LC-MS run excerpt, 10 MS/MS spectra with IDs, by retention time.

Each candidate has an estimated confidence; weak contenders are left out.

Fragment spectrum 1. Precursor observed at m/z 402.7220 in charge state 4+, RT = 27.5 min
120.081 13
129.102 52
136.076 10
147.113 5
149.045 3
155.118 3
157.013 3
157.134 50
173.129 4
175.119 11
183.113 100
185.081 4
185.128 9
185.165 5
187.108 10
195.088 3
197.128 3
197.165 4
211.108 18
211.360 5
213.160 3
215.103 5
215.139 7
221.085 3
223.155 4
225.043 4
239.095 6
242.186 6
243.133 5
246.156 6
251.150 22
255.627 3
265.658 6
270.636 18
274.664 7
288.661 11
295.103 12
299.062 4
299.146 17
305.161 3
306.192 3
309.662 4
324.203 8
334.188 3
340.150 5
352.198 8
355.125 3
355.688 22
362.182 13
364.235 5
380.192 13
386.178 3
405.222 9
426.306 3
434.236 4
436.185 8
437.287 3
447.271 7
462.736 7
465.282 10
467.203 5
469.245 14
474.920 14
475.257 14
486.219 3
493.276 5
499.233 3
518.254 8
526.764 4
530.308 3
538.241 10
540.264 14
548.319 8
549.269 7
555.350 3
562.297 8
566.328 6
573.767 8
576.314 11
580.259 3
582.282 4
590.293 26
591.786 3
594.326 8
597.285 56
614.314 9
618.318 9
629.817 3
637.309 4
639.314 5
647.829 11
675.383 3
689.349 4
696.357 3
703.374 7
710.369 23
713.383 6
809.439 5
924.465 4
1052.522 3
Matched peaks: 175.119 [y1] | 540.264 [y4] | 270.636 [y4^2] | 597.285 [y5] | 299.146 [y5^2] | 710.369 [y6] | 355.688 [y6^2] | 809.439 [y7] | 405.222 [y7^2] | 924.465 [y8] | 462.736 [y8^2] | 1052.522 [y9] | 526.764 [y9^2] | 647.829 [y11^2] | 474.920 [y12^3] | 185.128 [b2] | 426.306 [b4] | 555.350 [b5] | 386.178 [y3-NH3] | 580.259 [y5-NH3] | 518.254 [y9-NH3^2] | 582.282 [y10-H2O^2] | 639.314 [y11-NH3^2] | 594.326 [b11-NH3^2] | 157.134 [a2] | 486.219 [internal LEQD] | 475.257 [y12^3 isotope]
Assignment: AIKLEQDVLGHNNR isolated at M+1
Match confidence: 0.99
Mods: none
Intensity explained: 35%
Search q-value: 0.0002
Taxon: Cupriavidus necator
Order taken from the database: A1-I2, H11-N13

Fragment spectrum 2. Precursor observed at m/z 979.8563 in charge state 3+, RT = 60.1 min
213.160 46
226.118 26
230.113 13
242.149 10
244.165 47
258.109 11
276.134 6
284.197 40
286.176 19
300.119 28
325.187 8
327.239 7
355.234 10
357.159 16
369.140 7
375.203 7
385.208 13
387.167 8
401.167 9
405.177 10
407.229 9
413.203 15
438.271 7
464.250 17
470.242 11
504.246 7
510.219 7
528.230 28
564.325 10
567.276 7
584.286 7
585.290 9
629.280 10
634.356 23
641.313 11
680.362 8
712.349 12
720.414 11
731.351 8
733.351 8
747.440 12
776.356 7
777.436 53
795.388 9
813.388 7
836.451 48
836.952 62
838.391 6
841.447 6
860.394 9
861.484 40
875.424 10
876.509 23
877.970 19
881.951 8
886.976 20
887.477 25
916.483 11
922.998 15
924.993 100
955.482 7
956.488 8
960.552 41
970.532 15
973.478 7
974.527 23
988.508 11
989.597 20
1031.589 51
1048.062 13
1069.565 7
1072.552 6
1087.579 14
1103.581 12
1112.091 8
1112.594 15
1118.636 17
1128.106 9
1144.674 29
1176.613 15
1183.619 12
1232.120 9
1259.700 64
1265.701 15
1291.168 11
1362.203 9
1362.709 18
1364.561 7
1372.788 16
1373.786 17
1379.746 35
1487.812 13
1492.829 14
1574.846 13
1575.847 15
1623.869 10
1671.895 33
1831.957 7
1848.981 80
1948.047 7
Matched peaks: 564.325 [y4] | 720.414 [y6] | 777.436 [y7] | 876.509 [y8] | 989.597 [y9] | 1118.636 [y10] | 1265.701 [y11] | 1379.746 [y12] | 1492.829 [y13] | 1623.869 [y14] | 1848.981 [y16] | 924.993 [y16^2] | 1948.047 [y17] | 974.527 [y17^2] | 1048.062 [y18^2] | 1112.091 [y19^2] | 1176.613 [y20^2] | 1291.168 [y22^2] | 1362.203 [y24^2] | 213.160 [b2] | 284.197 [b3] | 355.234 [b4] | 841.447 [b8] | 988.508 [b9] | 1087.579 [b10] | 1362.709 [y12-NH3] | 1831.957 [y16-NH3] | 916.483 [y16-NH3^2] | 1103.581 [y19-NH3^2] | 1232.120 [y21-NH3^2] | 438.271 [b5-H2O] | 1069.565 [b10-H2O] | 327.239 [a4] | 242.149 [internal VAA] | 325.187 [internal VPQ] | 357.159 [internal PQM] | 375.203 [internal QFV] | 387.167 [internal EQF-H2O] | 405.177 [internal EQF] | 470.242 [internal PQMI] | 504.246 [internal EQFV] | 584.286 [internal PQMIN] | 731.351 [internal PQMINF] | 585.290 [internal PQMIN isotope] | 1112.594 [y19^2 isotope]
Assignment: IVAATQEQFVPQMINFELVGGVNFRK isolated at M+2
Match confidence: 0.99
Mods: none
Intensity explained: 44%
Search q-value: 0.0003
Order taken from the database: I1-V2, T5-Q6, P11-Q12, G21-V22, N23-K26

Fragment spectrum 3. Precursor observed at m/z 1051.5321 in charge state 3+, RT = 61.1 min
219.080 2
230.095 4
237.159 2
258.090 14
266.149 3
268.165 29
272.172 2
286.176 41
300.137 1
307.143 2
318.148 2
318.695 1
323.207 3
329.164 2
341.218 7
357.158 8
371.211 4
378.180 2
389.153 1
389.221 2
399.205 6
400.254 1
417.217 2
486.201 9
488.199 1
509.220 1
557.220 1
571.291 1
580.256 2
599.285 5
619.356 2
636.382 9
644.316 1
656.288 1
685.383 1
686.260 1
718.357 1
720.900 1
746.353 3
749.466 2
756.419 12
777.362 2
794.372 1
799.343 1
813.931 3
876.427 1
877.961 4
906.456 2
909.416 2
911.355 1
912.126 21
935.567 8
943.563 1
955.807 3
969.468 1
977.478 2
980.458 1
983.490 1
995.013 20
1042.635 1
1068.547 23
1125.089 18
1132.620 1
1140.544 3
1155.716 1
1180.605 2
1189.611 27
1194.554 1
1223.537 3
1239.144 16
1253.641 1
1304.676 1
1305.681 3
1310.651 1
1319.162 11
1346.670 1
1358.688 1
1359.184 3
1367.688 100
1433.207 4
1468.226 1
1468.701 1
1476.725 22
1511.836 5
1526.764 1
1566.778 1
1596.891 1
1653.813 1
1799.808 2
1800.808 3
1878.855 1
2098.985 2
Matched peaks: 272.172 [y2] | 636.382 [y6] | 318.695 [y6^2] | 749.466 [y7] | 935.567 [y9] | 685.383 [y12^2] | 720.900 [y13^2] | 1511.836 [y14] | 756.419 [y14^2] | 813.931 [y15^2] | 877.961 [y16^2] | 995.013 [y18^2] | 1068.547 [y19^2] | 1125.089 [y20^2] | 1189.611 [y21^2] | 1239.144 [y22^2] | 1319.162 [y23^2] | 1367.688 [y24^2] | 1433.207 [y25^2] | 955.807 [y25^3] | 1476.725 [y26^2] | 286.176 [b3] | 417.217 [b4] | 619.356 [y6-NH3] | 1180.605 [y21-H2O^2] | 1310.651 [y23-NH3^2] | 1358.688 [y24-H2O^2] | 1359.184 [y24-NH3^2] | 268.165 [b3-H2O] | 399.205 [b4-H2O] | 656.288 [b6-H2O] | 389.221 [a4] | 219.080 [internal SM] | 230.095 [internal PC[+57.0215]-CO] | 258.090 [internal PC[+57.0215]] | 300.137 [internal VSM-H2O] | 318.148 [internal VSM] | 357.158 [internal PC[+57.0215]V] | 486.201 [internal PC[+57.0215]VE] | 488.199 [internal MPC[+57.0215]V] | 599.285 [internal PC[+57.0215]VEL] | 746.353 [internal PC[+57.0215]VELF]
Assignment: VVSMPC[+57.0215]VELFYAQDAAYRDSVLPPGLPR isolated at M+2
Match confidence: 0.99
Mods: carbamidomethylation on C6
Intensity explained: 80%
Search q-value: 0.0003
Taxon: Cupriavidus necator
Order taken from the database: Y11-A12, Y17-D19, S20-V21, P23-L26, P27-R28

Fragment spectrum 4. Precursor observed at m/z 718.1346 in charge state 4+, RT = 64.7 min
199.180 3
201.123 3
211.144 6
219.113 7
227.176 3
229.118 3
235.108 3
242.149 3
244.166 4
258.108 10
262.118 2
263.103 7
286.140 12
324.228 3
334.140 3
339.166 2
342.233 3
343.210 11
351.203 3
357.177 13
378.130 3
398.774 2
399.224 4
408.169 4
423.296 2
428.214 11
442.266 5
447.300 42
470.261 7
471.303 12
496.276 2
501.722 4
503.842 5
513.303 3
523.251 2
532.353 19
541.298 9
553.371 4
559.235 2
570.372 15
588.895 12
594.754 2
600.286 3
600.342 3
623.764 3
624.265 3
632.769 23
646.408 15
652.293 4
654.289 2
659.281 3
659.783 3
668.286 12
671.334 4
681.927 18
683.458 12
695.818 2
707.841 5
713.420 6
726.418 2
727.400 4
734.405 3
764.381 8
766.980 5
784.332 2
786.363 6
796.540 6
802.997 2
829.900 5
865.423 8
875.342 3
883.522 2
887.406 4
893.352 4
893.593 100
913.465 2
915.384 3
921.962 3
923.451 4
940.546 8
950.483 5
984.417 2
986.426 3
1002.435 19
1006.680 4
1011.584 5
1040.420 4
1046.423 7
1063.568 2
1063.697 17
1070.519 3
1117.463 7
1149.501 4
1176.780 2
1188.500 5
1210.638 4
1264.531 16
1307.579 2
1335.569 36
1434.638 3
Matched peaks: 343.210 [y3] | 471.303 [y4] | 570.372 [y5] | 683.458 [y6] | 342.233 [y6^2] | 796.540 [y7] | 398.774 [y7^2] | 893.593 [y8] | 447.300 [y8^2] | 1006.680 [y9] | 503.842 [y9^2] | 1063.697 [y10] | 532.353 [y10^2] | 1176.780 [y11] | 588.895 [y11^2] | 646.408 [y12^2] | 681.927 [y13^2] | 766.980 [y15^2] | 219.113 [b2] | 671.334 [b6] | 786.363 [b7] | 887.406 [b8] | 1002.435 [b9] | 501.722 [b9^2] | 1149.501 [b10] | 1264.531 [b11] | 632.769 [b11^2] | 1335.569 [b12] | 668.286 [b12^2] | 1434.638 [b13] | 984.417 [b9-H2O] | 623.764 [b11-H2O^2] | 659.281 [b12-H2O^2] | 1307.579 [a12] | 199.180 [internal LI-CO] | 201.123 [internal DL-CO] | 211.144 [internal LP] | 227.176 [internal LI] | 229.118 [internal DL] | 235.108 [internal DF-CO] | 242.149 [internal AVA] | 258.108 [internal AAD] | 263.103 [internal DF] | 286.140 [internal DAV] | 324.228 [internal LPL] | 334.140 [internal FDA] | 357.177 [internal DAVA] | 378.130 [internal DFD] | 399.224 [internal DLGL] | 423.296 [internal PLIV] | 624.265 [b11-H2O^2 isotope] | 659.783 [b12-H2O^2 isotope]
Assignment: FAMLHADTDFDAVAADLGLPLIVKPAR isolated at M+2
Match confidence: 0.99
Mods: none
Intensity explained: 73%
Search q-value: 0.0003
Taxon: Cupriavidus necator
Order taken from the database: F1-A2, M3-A6, P25-R27

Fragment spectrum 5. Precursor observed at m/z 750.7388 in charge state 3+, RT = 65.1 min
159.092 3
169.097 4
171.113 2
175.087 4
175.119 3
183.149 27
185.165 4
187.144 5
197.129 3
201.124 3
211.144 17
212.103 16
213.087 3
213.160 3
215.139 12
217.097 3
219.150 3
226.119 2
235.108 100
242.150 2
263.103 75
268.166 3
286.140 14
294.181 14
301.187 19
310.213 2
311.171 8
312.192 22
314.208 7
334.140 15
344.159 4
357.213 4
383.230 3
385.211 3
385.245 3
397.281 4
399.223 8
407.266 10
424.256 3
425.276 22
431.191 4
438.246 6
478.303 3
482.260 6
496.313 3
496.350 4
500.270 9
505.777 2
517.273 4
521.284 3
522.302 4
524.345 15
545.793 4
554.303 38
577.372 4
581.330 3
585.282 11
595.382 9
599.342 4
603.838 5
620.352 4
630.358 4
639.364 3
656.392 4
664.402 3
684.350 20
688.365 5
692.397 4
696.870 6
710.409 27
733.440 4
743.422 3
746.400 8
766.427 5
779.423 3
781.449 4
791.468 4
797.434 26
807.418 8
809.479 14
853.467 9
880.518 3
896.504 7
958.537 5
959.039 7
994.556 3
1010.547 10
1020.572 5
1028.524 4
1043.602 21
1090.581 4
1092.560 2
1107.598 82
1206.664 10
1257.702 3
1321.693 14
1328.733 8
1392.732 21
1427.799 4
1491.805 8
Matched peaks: 301.187 [y3] | 438.246 [y4] | 585.282 [y5] | 684.350 [y6] | 797.434 [y7] | 399.223 [y7^2] | 896.504 [y8] | 1010.547 [y9] | 505.777 [y9^2] | 1107.598 [y10] | 554.303 [y10^2] | 1206.664 [y11] | 603.838 [y11^2] | 1321.693 [y12] | 1392.732 [y13] | 696.870 [y13^2] | 1491.805 [y14] | 746.400 [y14^2] | 853.467 [y16^2] | 958.537 [y18^2] | 639.364 [y18^3] | 263.103 [b2] | 334.140 [b3] | 431.191 [b4] | 521.284 [y5-CH4SO] | 620.352 [y6-CH4SO] | 733.440 [y7-CH4SO] | 1043.602 [y10-CH4SO] | 1090.581 [y10-NH3] | 522.302 [y10-CH4SO^2] | 545.793 [y10-NH3^2] | 1257.702 [y12-CH4SO] | 1328.733 [y13-CH4SO] | 1427.799 [y14-CH4SO] | 235.108 [a2] | 169.097 [internal AP] | 171.113 [internal VA] | 183.149 [internal PI-CO] | 185.165 [internal LV-CO] | 187.144 [internal IT-CO] | 197.129 [internal VP] | 211.144 [internal PI] | 212.103 [internal PN] | 213.160 [internal LV] | 215.139 [internal IT] | 286.140 [internal VAD] | 294.181 [internal PIT-H2O] | 311.171 [internal VPN] | 312.192 [internal PIT] | 314.208 [internal TLV] | 383.230 [internal APIT] | 385.211 [internal VADV] | 385.245 [internal TLVA] | 424.256 [internal PNVL] | 425.276 [internal PITL] | 524.345 [internal PITLV] | 595.382 [internal PITLVA] | 959.039 [y18^2 isotope]
Assignment: DFAPITLVADVPNVLVM[+15.9949]HPGK isolated at M+1
Match confidence: 0.99
Mods: oxidation on M17
Intensity explained: 80%
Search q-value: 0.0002
Taxon: Cupriavidus necator
Order taken from the database: D1-F2, T6-L7, P19-K21

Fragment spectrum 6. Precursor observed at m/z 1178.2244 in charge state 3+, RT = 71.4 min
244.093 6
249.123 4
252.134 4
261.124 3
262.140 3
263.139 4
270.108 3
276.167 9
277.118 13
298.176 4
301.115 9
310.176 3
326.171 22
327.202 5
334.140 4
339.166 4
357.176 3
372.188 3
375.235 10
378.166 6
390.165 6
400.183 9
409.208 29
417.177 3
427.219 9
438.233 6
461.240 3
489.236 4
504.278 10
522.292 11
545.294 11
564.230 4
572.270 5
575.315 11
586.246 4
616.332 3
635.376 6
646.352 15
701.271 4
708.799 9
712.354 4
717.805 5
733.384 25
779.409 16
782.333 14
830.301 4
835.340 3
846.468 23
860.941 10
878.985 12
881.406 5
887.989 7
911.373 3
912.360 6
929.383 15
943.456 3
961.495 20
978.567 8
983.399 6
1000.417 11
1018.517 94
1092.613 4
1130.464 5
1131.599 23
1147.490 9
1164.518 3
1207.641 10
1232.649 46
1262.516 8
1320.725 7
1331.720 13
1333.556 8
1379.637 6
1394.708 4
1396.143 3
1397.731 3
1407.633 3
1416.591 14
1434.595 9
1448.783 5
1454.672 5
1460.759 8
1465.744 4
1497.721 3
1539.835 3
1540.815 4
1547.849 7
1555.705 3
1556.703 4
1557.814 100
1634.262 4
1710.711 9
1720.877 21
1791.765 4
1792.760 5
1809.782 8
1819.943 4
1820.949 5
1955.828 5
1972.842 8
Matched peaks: 276.167 [y2] | 375.235 [y3] | 504.278 [y4] | 575.315 [y5] | 646.352 [y6] | 733.384 [y7] | 846.468 [y8] | 961.495 [y9] | 1018.517 [y10] | 1131.599 [y11] | 1232.649 [y12] | 1331.720 [y13] | 1460.759 [y14] | 1557.814 [y15] | 779.409 [y15^2] | 1720.877 [y16] | 860.941 [y16^2] | 1819.943 [y17] | 244.093 [b2] | 301.115 [b3] | 400.183 [b4] | 586.246 [b6] | 701.271 [b7] | 929.383 [b9] | 1000.417 [b10] | 1147.490 [b11] | 1262.516 [b12] | 1333.556 [b13] | 1434.595 [b14] | 1710.711 [b16] | 1809.782 [b17] | 1972.842 [b18] | 911.373 [b9-H2O] | 912.360 [b9-NH3] | 983.399 [b10-NH3] | 1130.464 [b11-NH3] | 1416.591 [b14-H2O] | 1791.765 [b17-H2O] | 1792.760 [b17-NH3] | 1955.828 [b18-NH3] | 372.188 [a4] | 249.123 [internal TF] | 261.124 [internal YP] | 263.139 [internal VY] | 277.118 [internal FE] | 326.171 [internal PEV] | 334.140 [internal AFD] | 378.166 [internal TFE] | 390.165 [internal YPE] | 427.219 [internal PEVT] | 489.236 [internal EVYP] | 1820.949 [y17 isotope]
Assignment: NEGVGEDEVAFDATFEVYPEVTIGDLSAAEVTR isolated at M+3
Match confidence: 0.99
Mods: none
Intensity explained: 72%
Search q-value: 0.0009
Taxon: Cupriavidus necator
Order taken from the database: N1-E2, G5-E6, E8-V9, F15-E16, T32-R33

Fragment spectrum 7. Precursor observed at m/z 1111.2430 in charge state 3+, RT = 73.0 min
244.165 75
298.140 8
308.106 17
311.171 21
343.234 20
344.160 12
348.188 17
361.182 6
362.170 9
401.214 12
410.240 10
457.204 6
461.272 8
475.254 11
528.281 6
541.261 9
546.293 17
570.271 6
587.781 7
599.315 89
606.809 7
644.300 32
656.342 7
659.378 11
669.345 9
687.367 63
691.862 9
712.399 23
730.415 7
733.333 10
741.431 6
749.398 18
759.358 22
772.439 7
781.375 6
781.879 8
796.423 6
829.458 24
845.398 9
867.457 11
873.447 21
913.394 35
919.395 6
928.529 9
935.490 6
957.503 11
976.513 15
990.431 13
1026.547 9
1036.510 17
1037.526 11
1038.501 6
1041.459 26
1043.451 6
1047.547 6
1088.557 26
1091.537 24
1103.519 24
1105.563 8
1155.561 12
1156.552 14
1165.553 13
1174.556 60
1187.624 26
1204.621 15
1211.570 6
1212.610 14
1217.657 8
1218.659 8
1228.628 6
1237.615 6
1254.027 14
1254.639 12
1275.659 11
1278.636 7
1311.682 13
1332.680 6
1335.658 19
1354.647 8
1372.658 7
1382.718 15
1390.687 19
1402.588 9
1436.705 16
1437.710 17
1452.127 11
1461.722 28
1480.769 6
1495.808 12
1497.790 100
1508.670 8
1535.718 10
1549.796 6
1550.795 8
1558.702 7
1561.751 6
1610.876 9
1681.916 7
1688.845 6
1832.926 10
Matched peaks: 244.165 [y2] | 343.234 [y3] | 772.439 [y7] | 829.458 [y8] | 928.529 [y9] | 1088.557 [y10] | 1187.624 [y11] | 1497.790 [y14] | 749.398 [y14^2] | 1610.876 [y15] | 1681.916 [y16] | 308.106 [b2] | 733.333 [b7] | 919.395 [b9] | 990.431 [b10] | 1103.519 [b11] | 1174.556 [b12] | 1372.658 [b14] | 1535.718 [b15] | 1832.926 [b18] | 1382.718 [y13-H2O] | 691.862 [y13-H2O^2] | 1480.769 [y14-NH3] | 1156.552 [b12-H2O] | 1354.647 [b14-H2O] | 311.171 [internal PNV] | 344.160 [internal PTY-H2O] | 362.170 [internal PTY] | 410.240 [internal PNVV] | 475.254 [internal PTYL] | 541.261 [internal PTGGID] | 546.293 [internal PTYLA] | 570.271 [internal PNVVC[+57.0215]] | 659.378 [internal PTYLAL]
Assignment: FC[+57.0215]PTGGIDAALAPTYLALPNVVC[+57.0215]VGGSWVVPK isolated at M+2
Match confidence: 0.99
Mods: carbamidomethylation on C2 and carbamidomethylation on C23
Intensity explained: 41%
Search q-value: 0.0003
Taxon: Cupriavidus necator
Order taken from the database: F1-C2, P3-I7, D8-A9, P13-T14, P19-V21, G26-V29, P31-K32

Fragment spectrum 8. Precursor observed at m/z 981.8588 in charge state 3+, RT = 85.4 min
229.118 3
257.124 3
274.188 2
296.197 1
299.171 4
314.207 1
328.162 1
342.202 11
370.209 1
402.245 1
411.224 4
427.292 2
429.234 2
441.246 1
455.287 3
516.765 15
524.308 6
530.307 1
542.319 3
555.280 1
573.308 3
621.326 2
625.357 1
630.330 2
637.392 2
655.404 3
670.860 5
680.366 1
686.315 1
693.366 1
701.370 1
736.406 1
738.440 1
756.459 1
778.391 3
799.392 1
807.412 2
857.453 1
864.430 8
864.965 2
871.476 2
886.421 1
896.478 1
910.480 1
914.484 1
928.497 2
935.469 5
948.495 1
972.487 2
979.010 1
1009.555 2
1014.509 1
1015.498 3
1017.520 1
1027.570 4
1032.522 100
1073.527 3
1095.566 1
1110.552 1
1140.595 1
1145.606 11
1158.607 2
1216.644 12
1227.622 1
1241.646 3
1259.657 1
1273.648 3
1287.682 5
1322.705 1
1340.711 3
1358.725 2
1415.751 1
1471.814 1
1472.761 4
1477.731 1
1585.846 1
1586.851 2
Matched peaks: 274.188 [y2] | 402.245 [y3] | 530.307 [y4] | 693.366 [y5] | 807.412 [y6] | 864.430 [y7] | 935.469 [y8] | 1032.522 [y9] | 516.765 [y9^2] | 1145.606 [y10] | 573.308 [y10^2] | 1216.644 [y11] | 1287.682 [y12] | 1415.751 [y13] | 1472.761 [y14] | 1585.846 [y15] | 229.118 [b2] | 342.202 [b3] | 455.287 [b4] | 542.319 [b5] | 655.404 [b6] | 871.476 [b8] | 928.497 [b9] | 1027.570 [b10] | 1158.607 [b11] | 1259.657 [b12] | 1358.725 [b13] | 1471.814 [b14] | 1015.498 [y9-NH3] | 524.308 [b5-H2O] | 637.392 [b6-H2O] | 738.440 [b7-H2O] | 910.480 [b9-H2O] | 1009.555 [b10-H2O] | 1140.595 [b11-H2O] | 1241.646 [b12-H2O] | 1340.711 [b13-H2O] | 314.207 [a3] | 427.292 [a4] | 257.124 [internal QQ] | 299.171 [internal LGQ] | 328.162 [internal GQAA] | 370.209 [internal LGQA] | 429.234 [internal DLLS] | 1586.851 [y15 isotope]
Assignment: IDLLSLTN[+0.9840]GVMTVLGQAALPAGNYQQVR
Match confidence: 0.99
Mods: deamidation on N8
Intensity explained: 83%
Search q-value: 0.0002
Order taken from the database: I1-D2, T7-N8, V27-R28

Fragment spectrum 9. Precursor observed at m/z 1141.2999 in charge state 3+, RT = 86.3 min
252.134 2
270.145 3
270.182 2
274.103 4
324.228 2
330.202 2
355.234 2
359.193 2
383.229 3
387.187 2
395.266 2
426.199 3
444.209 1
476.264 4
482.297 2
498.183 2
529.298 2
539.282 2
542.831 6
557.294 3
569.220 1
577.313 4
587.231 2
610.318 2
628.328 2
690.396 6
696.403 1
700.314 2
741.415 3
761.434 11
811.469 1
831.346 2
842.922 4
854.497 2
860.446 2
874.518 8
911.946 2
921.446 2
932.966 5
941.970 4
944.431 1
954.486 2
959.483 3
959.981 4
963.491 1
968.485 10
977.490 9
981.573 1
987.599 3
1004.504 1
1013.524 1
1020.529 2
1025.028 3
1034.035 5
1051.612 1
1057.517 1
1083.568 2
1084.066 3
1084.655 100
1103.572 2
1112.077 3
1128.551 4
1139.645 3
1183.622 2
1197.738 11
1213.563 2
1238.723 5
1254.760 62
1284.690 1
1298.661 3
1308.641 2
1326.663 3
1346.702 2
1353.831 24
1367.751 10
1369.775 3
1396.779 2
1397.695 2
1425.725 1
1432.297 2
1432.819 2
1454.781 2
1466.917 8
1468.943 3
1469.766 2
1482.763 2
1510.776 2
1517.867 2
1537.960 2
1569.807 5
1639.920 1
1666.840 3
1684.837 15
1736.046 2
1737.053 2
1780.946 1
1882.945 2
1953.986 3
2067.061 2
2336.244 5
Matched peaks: 476.264 [y4] | 577.313 [y5] | 690.396 [y6] | 761.434 [y7] | 874.518 [y8] | 987.599 [y9] | 1084.655 [y10] | 542.831 [y10^2] | 1197.738 [y11] | 1254.760 [y12] | 1353.831 [y13] | 1466.917 [y14] | 1537.960 [y15] | 1736.046 [y17] | 1396.779 [y26^2] | 1432.297 [y27^2] | 274.103 [b3] | 387.187 [b4] | 444.209 [b5] | 557.294 [b6] | 628.328 [b7] | 741.415 [b8] | 854.497 [b9] | 1139.645 [b11] | 1367.751 [b13] | 1454.781 [b14] | 1569.807 [b15] | 1684.837 [b16] | 842.922 [b16^2] | 1882.945 [b18] | 941.970 [b18^2] | 1953.986 [b19] | 977.490 [b19^2] | 2067.061 [b20] | 1034.035 [b20^2] | 1083.568 [b21^2] | 1112.077 [b22^2] | 2336.244 [b23] | 426.199 [b5-H2O] | 539.282 [b6-H2O] | 610.318 [b7-H2O] | 1666.840 [b16-H2O] | 932.966 [b18-H2O^2] | 968.485 [b19-H2O^2] | 1025.028 [b20-H2O^2] | 1103.572 [b22-NH3^2] | 359.193 [a4] | 529.298 [a6] | 252.134 [internal PTA-H2O] | 270.145 [internal PTA] | 270.182 [internal LVG] | 324.228 [internal LPL] | 355.234 [internal LGIA] | 383.229 [internal PTAL] | 395.266 [internal PLIA] | 482.297 [internal PTALV] | 1084.066 [b21^2 isotope] | 1737.053 [y17 isotope]
Assignment: SEGLGIALLERVESDDPTALVGLPLIALTGMLR isolated at M+2
Match confidence: 0.99
Mods: none
Intensity explained: 83%
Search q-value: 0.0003
Taxon: Cupriavidus necator
Order taken from the database: S1-G3, E10-R11, V12-E13, P17-T18, G30-R33

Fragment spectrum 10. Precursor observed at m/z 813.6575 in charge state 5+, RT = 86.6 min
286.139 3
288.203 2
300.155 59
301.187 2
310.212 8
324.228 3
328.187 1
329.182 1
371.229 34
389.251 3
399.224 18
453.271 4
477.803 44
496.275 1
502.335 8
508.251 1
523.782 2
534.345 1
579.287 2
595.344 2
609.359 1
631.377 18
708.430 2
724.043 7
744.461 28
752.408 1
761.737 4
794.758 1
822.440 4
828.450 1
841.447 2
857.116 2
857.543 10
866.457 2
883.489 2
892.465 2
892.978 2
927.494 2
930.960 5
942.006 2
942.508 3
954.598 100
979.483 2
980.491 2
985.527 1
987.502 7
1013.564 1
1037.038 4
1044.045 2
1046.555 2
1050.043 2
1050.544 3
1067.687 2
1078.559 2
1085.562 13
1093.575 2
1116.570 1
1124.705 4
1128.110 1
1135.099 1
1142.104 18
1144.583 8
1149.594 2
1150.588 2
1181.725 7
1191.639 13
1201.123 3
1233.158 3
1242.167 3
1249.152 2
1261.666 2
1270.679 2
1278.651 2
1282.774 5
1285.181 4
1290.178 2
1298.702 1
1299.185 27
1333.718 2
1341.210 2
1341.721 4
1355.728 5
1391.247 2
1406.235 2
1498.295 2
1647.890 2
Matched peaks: 288.203 [y2] | 389.251 [y3] | 502.335 [y4] | 631.377 [y5] | 744.461 [y6] | 857.543 [y7] | 954.598 [y8] | 477.803 [y8^2] | 1067.687 [y9] | 534.345 [y9^2] | 1124.705 [y10] | 1181.725 [y11] | 1282.774 [y12] | 300.155 [b3] | 399.224 [b4] | 496.275 [b5] | 595.344 [b6] | 708.430 [b7] | 1249.152 [b23^2] | 1341.210 [b25^2] | 927.494 [b26^3] | 1498.295 [b29^2] | 371.229 [a4] | 286.139 [internal ADV] | 310.212 [internal PVI] | 324.228 [internal LPL] | 329.182 [internal TGGL] | 453.271 [internal PLLE] | 1341.721 [b25^2 isotope]
Assignment: LADVPVIPVLEFHSVDEALHVSEALVTGGLPLLEITLR isolated at M+2
Match confidence: 0.99
Mods: none
Intensity explained: 65%
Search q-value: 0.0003
Taxon: Cupriavidus necator
Order taken from the database: L1-D3, P8-E23, A24-L25, L37-R38

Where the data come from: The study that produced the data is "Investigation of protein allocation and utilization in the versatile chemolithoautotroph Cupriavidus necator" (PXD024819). Taxon: Cupriavidus necator H16. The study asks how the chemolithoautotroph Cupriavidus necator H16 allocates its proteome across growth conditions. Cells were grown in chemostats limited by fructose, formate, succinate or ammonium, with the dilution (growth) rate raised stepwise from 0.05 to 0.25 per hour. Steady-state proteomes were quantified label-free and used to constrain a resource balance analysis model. The digest was prepared with trypsin. Instrument and fragmentation method: Q Exactive HF, HCD.